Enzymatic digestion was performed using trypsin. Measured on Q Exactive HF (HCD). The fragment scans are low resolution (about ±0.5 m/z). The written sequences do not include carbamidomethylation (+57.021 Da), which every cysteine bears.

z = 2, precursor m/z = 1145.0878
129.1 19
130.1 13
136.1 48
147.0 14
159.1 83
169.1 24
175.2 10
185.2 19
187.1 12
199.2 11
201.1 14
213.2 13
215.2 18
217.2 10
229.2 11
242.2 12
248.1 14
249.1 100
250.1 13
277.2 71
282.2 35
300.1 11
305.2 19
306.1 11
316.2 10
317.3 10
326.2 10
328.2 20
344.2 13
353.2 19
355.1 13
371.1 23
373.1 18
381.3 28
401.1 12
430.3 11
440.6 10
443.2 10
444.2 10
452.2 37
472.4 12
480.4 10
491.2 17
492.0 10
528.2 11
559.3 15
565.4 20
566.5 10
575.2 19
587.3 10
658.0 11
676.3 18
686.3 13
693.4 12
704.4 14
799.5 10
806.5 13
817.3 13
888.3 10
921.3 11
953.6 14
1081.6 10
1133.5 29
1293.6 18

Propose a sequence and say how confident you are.
YIVDLDSDTADKFLQLFGTK
Assignment confidence: near certain
Other contenders: none close

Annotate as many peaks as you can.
[(249.1, "a(2)"), (277.2, "b(2)"), (452.2, "y(4)"), (565.4, "y(5)"), (129.1, "y(1)-H2O"), (305.2, "y(3)"), (491.2, "b(4)"), (147.0, "y(1)"), (953.6, "y(8)"), (248.1, "y(2)"), (806.5, "y(7) or b(7)"), (693.4, "y(6)"), (921.3, "b(8)"), (1081.6, "y(9)"), (566.5, "y(5) isotope")]

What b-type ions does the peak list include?
b2, b4 and b8.

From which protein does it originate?
E3 ubiquitin-protein ligase TRIM47 (TRIM47, Q96LD4), residues 428 to 447.

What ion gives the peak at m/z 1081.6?
Ion y(9) is the peak at m/z 1081.6: the last 9 residues (KFLQLFGTK), charge 1+.